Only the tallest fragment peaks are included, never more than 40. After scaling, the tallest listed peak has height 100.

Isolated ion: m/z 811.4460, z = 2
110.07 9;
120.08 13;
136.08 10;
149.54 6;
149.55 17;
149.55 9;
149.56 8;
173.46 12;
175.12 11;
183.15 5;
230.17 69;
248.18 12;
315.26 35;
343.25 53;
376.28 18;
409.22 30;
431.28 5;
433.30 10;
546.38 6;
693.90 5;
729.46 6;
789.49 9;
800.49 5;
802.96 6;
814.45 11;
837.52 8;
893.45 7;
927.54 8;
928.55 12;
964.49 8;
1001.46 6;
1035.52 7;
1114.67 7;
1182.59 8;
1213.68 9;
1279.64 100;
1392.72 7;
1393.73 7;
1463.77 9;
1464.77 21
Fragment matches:
175.12: y1
409.22: y3
893.45: y8
1035.52: y10
1182.59: y11
1279.64: y12
343.25: b1
729.46: b5
800.49: b6
928.55: b7
1213.68: b10
315.26: a1
120.08: immonium F
230.17: whole tag
Putative IDs:
- (tmt)-LPFAAAQIGN(deam)SFR | 98%
PTMs: a TMT 6/10/11-plex tag on the N-terminus and deamidation on N10
Chemical formula: C72[13C]4H117N18[15N]O20
Theoretical neutral mass: 1620.8827 Da
Mass error: -3.2 ppm
Explained intensity: 60%
Bonds covered: 8 of 12
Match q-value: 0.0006
Taxon: Homo sapiens
Precursor neutral mass: 1620.877 Da

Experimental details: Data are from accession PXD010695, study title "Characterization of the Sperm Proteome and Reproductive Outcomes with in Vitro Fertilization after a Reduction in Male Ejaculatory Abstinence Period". The sample was prepared from Homo sapiens. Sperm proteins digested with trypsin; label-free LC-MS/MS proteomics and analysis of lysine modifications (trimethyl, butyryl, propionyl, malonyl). The sample: material: sperm from semen; clinical group: normal. Cleavage enzyme: trypsin. Data were collected with HCD fragmentation on Orbitrap Fusion.